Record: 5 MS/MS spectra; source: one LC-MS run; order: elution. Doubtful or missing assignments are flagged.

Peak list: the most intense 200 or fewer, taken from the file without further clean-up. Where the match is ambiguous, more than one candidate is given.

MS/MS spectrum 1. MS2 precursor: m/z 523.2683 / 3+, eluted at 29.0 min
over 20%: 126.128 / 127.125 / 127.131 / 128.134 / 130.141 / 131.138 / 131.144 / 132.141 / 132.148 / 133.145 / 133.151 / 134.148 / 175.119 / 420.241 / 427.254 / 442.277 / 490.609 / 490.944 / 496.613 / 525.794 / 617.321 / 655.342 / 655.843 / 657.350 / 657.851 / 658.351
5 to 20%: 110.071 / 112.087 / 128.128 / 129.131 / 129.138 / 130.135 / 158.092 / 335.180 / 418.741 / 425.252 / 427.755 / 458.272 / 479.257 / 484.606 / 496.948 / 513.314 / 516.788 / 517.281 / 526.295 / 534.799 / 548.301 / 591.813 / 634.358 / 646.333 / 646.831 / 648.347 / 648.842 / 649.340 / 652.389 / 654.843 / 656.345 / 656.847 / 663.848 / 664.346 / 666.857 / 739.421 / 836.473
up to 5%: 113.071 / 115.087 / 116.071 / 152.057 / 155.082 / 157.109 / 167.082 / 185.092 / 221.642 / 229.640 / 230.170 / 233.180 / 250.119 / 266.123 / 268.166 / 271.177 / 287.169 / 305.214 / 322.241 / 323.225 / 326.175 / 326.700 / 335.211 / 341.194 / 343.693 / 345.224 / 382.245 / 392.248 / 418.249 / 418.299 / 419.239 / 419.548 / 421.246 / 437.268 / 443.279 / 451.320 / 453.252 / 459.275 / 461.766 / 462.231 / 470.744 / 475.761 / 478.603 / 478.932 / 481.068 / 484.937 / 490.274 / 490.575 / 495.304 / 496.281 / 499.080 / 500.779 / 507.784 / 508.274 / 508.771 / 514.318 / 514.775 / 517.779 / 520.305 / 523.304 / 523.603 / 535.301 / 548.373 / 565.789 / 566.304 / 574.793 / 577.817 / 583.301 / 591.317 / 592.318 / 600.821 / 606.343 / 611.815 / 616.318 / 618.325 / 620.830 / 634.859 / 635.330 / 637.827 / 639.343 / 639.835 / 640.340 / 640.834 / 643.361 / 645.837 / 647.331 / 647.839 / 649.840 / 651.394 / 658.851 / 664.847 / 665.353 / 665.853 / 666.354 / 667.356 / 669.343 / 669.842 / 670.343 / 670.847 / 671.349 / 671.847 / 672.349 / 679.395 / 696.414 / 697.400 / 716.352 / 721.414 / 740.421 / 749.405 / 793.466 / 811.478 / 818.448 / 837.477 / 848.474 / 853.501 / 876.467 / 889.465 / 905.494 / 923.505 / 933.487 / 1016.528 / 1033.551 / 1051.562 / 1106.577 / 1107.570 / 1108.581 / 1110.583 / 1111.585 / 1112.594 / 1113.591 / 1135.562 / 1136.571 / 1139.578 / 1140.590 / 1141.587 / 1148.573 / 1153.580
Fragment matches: 112.087 = immonium R-NH3 | 126.128 = reporter ion | 127.125 = reporter ion | 127.131 = reporter ion | 128.128 = reporter ion | 128.134 = reporter ion | 129.131 = reporter ion | 129.138 = reporter ion | 130.135 = reporter ion | 130.141 = reporter ion | 131.138 = reporter ion | 131.144 = reporter ion | 132.141 = reporter ion | 132.148 = reporter ion | 133.145 = reporter ion | 133.151 = reporter ion | 134.148 = reporter ion | 155.082 = PG internal | 157.109 = y1-H2O | 158.092 = y1-NH3 | 167.082 = PS-H2O internal | 175.119 = y1 | 185.092 = PS internal | 221.642 = y4 2+ | 268.166 = PGL internal | 271.177 = y2-NH3 | 305.214 = intact tag | 326.700 = y6-NH3 2+ | 335.211 = y6 2+ | 341.194 = PSR internal | 345.224 = y3 | 392.248 = a1 | 418.249 = y8-H2O 2+ | 418.741 = y8-NH3 2+ | 419.239 = y8-NH3 2+ isotope | 420.241 = b1 | 421.246 = b1 isotope | 425.252 = y4-NH3 | 427.254 = y8 2+ | 427.755 = y8 2+ isotope | 442.277 = y4 | 443.279 = y4 isotope | 461.766 = y9-H3PO4 2+ | 479.257 = b6-H3PO4 2+ | 490.609 = precursor-H3PO4 3+ | 490.944 = precursor-H3PO4 3+ isotope | 513.314 = y5 | 514.318 = y5 isotope | 514.775 = b7-H3PO4 2+ | 520.305 = a2 | 525.794 = y10-H3PO4 2+ | 526.295 = y10-H3PO4 2+ isotope | 548.301 = b2 | 566.304 = PSRAPG internal | 591.813 = b9-H3PO4 2+ | 592.318 = b9-H3PO4 2+ isotope | 617.321 = b3-H3PO4 | 618.325 = b3-H3PO4 isotope | 652.389 = y6-NH3 | 739.421 = y7-NH3 | 740.421 = y7-NH3 isotope | 836.473 = y8-NH3 | 837.477 = y8-NH3 isotope | 853.501 = y8
Best hit: (+304.21)-DQS(+79.97)PSRAPGLR (99%)
PTMs: a TMTpro tag on the N-terminus and phosphorylation on S3
Intensity explained: 61%
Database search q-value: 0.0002
Neutral mass: 1566.783 Da
Order not shown by the fragments: P4-S5, G9-L10

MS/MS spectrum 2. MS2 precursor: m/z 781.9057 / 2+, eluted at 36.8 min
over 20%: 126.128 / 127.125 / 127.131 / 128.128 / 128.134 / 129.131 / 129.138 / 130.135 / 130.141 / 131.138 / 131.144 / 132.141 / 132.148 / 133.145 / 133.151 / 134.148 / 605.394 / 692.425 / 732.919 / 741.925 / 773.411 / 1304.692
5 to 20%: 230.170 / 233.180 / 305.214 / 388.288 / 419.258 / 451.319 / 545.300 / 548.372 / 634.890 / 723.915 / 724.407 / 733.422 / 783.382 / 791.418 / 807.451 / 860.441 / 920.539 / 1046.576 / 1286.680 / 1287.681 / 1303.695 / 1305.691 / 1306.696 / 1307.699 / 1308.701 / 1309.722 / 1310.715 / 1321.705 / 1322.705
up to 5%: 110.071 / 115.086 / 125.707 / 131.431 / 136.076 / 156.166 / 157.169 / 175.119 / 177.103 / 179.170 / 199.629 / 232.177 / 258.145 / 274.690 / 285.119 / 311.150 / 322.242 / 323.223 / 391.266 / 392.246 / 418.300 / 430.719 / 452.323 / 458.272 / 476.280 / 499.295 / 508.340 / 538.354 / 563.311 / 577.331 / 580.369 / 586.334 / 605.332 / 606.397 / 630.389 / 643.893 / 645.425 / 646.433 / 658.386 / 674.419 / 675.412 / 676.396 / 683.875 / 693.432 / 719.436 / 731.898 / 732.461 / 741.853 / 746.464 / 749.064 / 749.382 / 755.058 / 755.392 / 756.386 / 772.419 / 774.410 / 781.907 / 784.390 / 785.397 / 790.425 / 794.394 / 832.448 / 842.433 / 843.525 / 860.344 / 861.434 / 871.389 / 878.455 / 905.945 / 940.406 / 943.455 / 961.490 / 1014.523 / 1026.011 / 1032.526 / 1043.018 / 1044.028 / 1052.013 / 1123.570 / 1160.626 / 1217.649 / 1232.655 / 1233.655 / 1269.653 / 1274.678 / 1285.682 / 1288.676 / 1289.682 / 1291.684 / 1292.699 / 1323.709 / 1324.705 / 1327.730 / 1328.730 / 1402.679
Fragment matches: 126.128 = reporter ion | 127.125 = reporter ion | 127.131 = reporter ion | 128.128 = reporter ion | 128.134 = reporter ion | 129.131 = reporter ion | 129.138 = reporter ion | 130.135 = reporter ion | 130.141 = reporter ion | 131.138 = reporter ion | 131.144 = reporter ion | 132.141 = reporter ion | 132.148 = reporter ion | 133.145 = reporter ion | 133.151 = reporter ion | 134.148 = reporter ion | 305.214 = intact tag | 391.266 = a1 | 419.258 = b1 | 451.319 = y1 | 452.323 = y1 isotope | 458.272 = b2-H2O | 476.280 = b2 | 508.340 = y2 | 545.300 = b3-H3PO4 | 605.394 = y3 | 606.397 = y3 isotope | 658.386 = b4-H3PO4 | 674.419 = y4-H2O | 692.425 = y4 | 693.432 = y4 isotope | 732.919 = precursor-H3PO4 2+ | 733.422 = precursor-H3PO4 2+ isotope | 773.411 = b5-H3PO4 | 774.410 = b5-H3PO4 isotope | 781.907 = precursor 2+ | 790.425 = y5-NH3 | 807.451 = y5 | 860.441 = b6-H3PO4 | 871.389 = b5 | 920.539 = y6 | 940.406 = b6-H2O | 1014.523 = b8-H3PO4 | 1046.576 = y8-H3PO4
Best hit: (+304.21)-NGS(+79.97)LDSPGK(+304.21) (99%)
PTMs: a TMTpro tag on the N-terminus, phosphorylation on S3 and a TMTpro tag on K9
Intensity explained: 74%
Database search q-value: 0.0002
Neutral mass: 1561.797 Da
Order not shown by the fragments: none

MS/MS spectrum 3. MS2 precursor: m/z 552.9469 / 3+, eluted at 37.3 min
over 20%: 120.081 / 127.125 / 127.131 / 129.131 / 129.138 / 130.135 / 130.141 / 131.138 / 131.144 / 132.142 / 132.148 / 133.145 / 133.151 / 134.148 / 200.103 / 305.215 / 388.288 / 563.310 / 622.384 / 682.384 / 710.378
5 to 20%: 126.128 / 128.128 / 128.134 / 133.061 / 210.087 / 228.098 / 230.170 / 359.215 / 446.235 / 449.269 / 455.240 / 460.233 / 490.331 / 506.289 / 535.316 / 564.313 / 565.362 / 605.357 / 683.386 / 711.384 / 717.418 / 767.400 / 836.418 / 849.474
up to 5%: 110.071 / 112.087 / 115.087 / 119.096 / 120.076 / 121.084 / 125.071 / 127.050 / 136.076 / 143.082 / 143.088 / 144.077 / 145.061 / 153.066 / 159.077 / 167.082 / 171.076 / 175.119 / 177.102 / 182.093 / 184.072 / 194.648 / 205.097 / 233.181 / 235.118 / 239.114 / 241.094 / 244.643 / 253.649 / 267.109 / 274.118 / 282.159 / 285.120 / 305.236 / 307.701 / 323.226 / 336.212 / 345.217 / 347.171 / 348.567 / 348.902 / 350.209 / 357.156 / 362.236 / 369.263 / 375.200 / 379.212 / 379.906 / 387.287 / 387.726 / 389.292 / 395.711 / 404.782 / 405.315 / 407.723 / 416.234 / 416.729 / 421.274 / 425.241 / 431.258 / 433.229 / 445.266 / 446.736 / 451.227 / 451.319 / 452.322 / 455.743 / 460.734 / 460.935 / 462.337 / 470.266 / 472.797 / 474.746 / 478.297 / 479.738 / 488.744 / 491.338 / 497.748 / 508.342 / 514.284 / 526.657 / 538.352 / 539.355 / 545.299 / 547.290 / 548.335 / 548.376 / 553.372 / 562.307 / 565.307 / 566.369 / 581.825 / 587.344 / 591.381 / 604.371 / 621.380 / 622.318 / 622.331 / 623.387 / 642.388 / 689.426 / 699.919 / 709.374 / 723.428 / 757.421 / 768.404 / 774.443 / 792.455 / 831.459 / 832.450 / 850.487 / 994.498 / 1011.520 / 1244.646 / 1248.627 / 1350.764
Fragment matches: 120.081 = immonium F | 121.084 = immonium F isotope | 126.128 = reporter ion | 127.050 = SG-H2O internal | 127.125 = reporter ion | 127.131 = reporter ion | 128.128 = reporter ion | 128.134 = reporter ion | 129.131 = reporter ion | 129.138 = reporter ion | 130.135 = reporter ion | 130.141 = reporter ion | 131.138 = reporter ion | 131.144 = reporter ion | 132.142 = reporter ion | 132.148 = reporter ion | 133.145 = reporter ion | 133.151 = reporter ion | 134.148 = reporter ion | 145.061 = SG internal | 159.077 = TG internal | 177.102 = GF-CO internal | 205.097 = GF internal | 305.215 = intact tag | 362.236 = b1 | 421.274 = a2 | 425.241 = y6-H3PO4 2+ | 431.258 = b2-H2O | 449.269 = b2 | 462.337 = GK(+304.21)-CO internal | 478.297 = a3 | 490.331 = GK(+304.21) internal | 491.338 = GK(+304.21) internal isotope | 506.289 = b3 | 535.316 = a4 | 545.299 = b4-H2O | 548.335 = y2-NH3 | 563.310 = b4 | 564.313 = b4 isotope | 565.362 = y2 | 566.369 = y2 isotope | 591.381 = TGK(+304.21) internal | 604.371 = y3-H2O | 605.357 = y3-NH3 | 622.384 = y3 | 623.387 = y3 isotope | 682.384 = a5 | 683.386 = a5 isotope | 710.378 = b5 | 711.384 = b5 isotope | 723.428 = y4 | 767.400 = b6 | 768.404 = b6 isotope | 792.455 = y5-H3PO4 | 836.418 = b7-H3PO4 | 849.474 = y6-H3PO4 | 994.498 = b9-H3PO4
Best hit: (+304.21)-GSGGFGS(+79.97)TGK(+304.21)N (98%)
PTMs: a TMTpro tag on the N-terminus, phosphorylation on S7 and a TMTpro tag on K10
Intensity explained: 72%
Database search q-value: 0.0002
Neutral mass: 1655.819 Da
Order not shown by the fragments: K10-N11

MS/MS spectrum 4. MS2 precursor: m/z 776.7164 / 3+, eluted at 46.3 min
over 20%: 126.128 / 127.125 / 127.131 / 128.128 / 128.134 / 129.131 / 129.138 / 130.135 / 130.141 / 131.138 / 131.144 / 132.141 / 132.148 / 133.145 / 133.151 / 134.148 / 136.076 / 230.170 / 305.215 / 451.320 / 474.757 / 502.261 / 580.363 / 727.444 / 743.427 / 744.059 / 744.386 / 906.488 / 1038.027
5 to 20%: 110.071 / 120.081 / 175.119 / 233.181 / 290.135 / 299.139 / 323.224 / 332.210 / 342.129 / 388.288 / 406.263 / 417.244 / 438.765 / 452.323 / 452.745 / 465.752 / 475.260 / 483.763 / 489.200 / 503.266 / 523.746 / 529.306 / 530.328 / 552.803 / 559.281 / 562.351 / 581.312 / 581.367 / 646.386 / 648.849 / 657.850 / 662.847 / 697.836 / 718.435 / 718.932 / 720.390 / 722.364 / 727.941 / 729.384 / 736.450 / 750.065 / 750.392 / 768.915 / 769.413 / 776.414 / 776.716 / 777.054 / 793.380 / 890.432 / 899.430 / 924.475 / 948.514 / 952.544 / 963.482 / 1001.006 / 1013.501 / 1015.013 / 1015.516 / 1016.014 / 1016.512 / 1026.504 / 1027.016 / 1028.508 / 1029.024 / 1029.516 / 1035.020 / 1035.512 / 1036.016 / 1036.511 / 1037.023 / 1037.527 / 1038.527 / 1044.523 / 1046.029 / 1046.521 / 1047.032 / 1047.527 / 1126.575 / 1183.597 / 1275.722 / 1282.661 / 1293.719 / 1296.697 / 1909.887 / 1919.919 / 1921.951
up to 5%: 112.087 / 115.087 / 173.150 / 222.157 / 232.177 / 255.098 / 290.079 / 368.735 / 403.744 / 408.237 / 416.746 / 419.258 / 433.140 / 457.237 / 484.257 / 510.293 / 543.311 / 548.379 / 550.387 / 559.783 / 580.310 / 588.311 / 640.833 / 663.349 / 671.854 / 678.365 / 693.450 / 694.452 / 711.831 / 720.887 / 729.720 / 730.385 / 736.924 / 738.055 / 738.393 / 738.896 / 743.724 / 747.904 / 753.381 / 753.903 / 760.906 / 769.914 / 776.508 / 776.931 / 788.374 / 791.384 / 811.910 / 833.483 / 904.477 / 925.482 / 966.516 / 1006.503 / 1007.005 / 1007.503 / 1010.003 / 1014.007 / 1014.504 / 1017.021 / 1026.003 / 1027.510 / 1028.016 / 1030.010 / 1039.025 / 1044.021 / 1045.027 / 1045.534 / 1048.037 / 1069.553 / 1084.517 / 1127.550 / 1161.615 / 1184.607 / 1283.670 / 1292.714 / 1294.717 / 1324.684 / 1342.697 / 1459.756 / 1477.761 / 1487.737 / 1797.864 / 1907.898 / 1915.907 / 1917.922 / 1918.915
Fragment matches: 112.087 = immonium R-NH3 | 126.128 = reporter ion | 127.125 = reporter ion | 127.131 = reporter ion | 128.128 = reporter ion | 128.134 = reporter ion | 129.131 = reporter ion | 129.138 = reporter ion | 130.135 = reporter ion | 130.141 = reporter ion | 131.138 = reporter ion | 131.144 = reporter ion | 132.141 = reporter ion | 132.148 = reporter ion | 133.145 = reporter ion | 133.151 = reporter ion | 134.148 = reporter ion | 136.076 = immonium Y | 305.215 = intact tag | 332.210 = b3 2+ | 406.263 = b1 | 417.244 = b5-H3PO4 2+ | 451.320 = y1 | 452.323 = y1 isotope | 474.757 = b6-H3PO4 2+ | 475.260 = b6-H3PO4 2+ isotope | 523.746 = b6 2+ | 552.803 = b8-H3PO4 2+ | 562.351 = y2-H2O | 580.363 = y2 | 581.312 = b9-H3PO4 2+ | 581.367 = y2 isotope | 646.386 = b3-NH3 | 662.847 = b10-H3PO4 2+ | 663.349 = b10-H3PO4 2+ isotope | 711.831 = b10 2+ | 743.427 = y3 | 744.059 = precursor-H3PO4 3+ | 776.716 = precursor 3+ | 777.054 = precursor 3+ isotope | 833.483 = b5-H3PO4 | 890.432 = b13-H3PO4 2+ | 906.488 = y4 | 948.514 = b6-H3PO4 | 1069.553 = y5 | 1126.575 = y6 | 1127.550 = b7-H2O | 1161.615 = b9-H3PO4 | 1183.597 = y7 | 1184.607 = y7 isotope | 1282.661 = y8 | 1283.670 = y8 isotope | 1324.684 = b10-H3PO4 | 1487.737 = b11-H3PO4
Best hit: (+304.21)-TTRTS(+79.97)DVGGYYYEK(+304.21) (80%); alternatively (+304.21)-TTRT(+79.97)SDVGGYYYEK(+304.21) (20%)
Positional isomers that this scan does not fully resolve.
Neutral mass: 2327.127 Da

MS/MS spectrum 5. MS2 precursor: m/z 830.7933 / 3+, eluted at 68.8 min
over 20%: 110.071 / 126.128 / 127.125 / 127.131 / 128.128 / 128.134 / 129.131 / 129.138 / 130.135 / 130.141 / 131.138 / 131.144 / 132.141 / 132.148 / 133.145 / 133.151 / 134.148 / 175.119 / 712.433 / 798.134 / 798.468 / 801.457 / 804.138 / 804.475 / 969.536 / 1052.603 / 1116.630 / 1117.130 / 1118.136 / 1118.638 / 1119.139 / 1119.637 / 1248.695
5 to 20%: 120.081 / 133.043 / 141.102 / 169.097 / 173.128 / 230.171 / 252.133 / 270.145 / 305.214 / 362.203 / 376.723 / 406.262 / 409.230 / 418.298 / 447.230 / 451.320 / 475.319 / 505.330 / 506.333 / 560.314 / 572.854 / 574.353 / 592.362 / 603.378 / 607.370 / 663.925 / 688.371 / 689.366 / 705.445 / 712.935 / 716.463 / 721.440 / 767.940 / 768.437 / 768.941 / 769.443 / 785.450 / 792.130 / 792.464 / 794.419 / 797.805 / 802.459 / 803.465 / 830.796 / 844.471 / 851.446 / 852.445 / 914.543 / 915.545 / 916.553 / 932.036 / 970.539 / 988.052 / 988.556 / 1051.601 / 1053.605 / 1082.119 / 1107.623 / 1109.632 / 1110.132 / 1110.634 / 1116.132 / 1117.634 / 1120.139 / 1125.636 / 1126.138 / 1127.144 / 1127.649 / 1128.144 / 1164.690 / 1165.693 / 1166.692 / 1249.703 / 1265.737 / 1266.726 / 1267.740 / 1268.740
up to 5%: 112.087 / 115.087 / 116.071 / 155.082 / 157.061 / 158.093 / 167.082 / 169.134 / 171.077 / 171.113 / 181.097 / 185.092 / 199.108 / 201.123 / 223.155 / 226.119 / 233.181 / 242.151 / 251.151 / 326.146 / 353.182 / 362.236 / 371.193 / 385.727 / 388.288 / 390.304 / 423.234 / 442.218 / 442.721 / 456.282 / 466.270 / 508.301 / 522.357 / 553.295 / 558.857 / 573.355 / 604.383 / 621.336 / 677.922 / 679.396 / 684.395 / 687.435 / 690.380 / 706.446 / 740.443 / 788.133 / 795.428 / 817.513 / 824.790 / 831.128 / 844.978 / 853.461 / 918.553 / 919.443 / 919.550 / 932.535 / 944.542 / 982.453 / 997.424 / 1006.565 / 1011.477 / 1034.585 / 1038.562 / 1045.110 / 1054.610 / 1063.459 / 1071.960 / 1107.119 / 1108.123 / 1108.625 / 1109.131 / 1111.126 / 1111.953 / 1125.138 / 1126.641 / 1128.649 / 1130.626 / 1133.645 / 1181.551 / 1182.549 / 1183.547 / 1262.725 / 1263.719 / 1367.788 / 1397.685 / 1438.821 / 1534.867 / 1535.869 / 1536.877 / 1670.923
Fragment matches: 112.087 = immonium R-NH3 | 126.128 = reporter ion | 127.125 = reporter ion | 127.131 = reporter ion | 128.128 = reporter ion | 128.134 = reporter ion | 129.131 = reporter ion | 129.138 = reporter ion | 130.135 = reporter ion | 130.141 = reporter ion | 131.138 = reporter ion | 131.144 = reporter ion | 132.141 = reporter ion | 132.148 = reporter ion | 133.145 = reporter ion | 133.151 = reporter ion | 134.148 = reporter ion | 158.093 = y1-NH3 | 175.119 = y1 | 305.214 = intact tag | 390.304 = a1 | 418.298 = b1 | 505.330 = b2 | 506.333 = b2 isotope | 553.295 = PSPSAI internal | 572.854 = b8 2+ | 573.355 = b8 2+ isotope | 574.353 = b3-H2O | 592.362 = b3 | 677.922 = b10 2+ | 687.435 = b4-H2O | 705.445 = b4 | 706.446 = b4 isotope | 712.433 = b11-H3PO4 2+ | 712.935 = b11-H3PO4 2+ isotope | 785.450 = y7 | 798.134 = precursor-H3PO4 3+ | 798.468 = precursor-H3PO4 3+ isotope | 824.790 = precursor-H2O 3+ | 830.796 = precursor 3+ | 831.128 = precursor 3+ isotope | 853.461 = b13 2+ | 932.036 = b16-H3PO4 2+ | 932.535 = b16-H3PO4 2+ isotope | 944.542 = y18-H3PO4 2+ | 969.536 = y9 | 970.539 = y9 isotope | 988.052 = y19-H3PO4 2+ | 988.556 = y19-H3PO4 2+ isotope | 1038.562 = y10-H3PO4 | 1045.110 = b18-H3PO4 2+ | 1109.632 = b19-H3PO4 2+ | 1110.132 = b19-H3PO4 2+ isotope | 1110.634 = b19-H3PO4 2+ 2nd isotope | 1111.126 = b19-H3PO4 2+ 3rd isotope | 1248.695 = y12-H3PO4 | 1249.703 = y12-H3PO4 isotope
Best hit: (+304.21)-ISSLPVSRPIS(+79.97)PSPSAILER (99%)
PTMs: a TMTpro tag on the N-terminus and phosphorylation on S11
Intensity explained: 48%
Neutral mass: 2489.358 Da
Order not shown by the fragments: P5-R8, P9-I10, P12-S13, P14-E19

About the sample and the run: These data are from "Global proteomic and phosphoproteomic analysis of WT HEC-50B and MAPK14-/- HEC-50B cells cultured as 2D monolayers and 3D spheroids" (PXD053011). This one is from Homo sapiens. The study asks how 3D spheroid culture, which mimics malignant peritoneal effusion, changes the proteome and phosphoproteome of high grade endometrial carcinoma cells, and whether the kinase MAPK14 (p38a) is needed for these changes. Wild type and MAPK14 knockout HEC-50B cells were grown as 2D monolayers or 3D spheroids for 12 days in biological triplicate, then TMTpro 16plex labelled and pooled. These runs are the phosphopeptide-enriched fractions of the pooled plex. Recorded for this sample: strain: HEC-50B; material: cells; time: 12 days culture; extract: phosphopeptides (Fe-NTA enrichment); mixed conditions: wild type and MAPK14 knockout, 2D monolayer and 3D spheroid; fraction: 1. Digestion: trypsin. The fragmentation method was HCD, and the measurements were made on Orbitrap Exploris 480.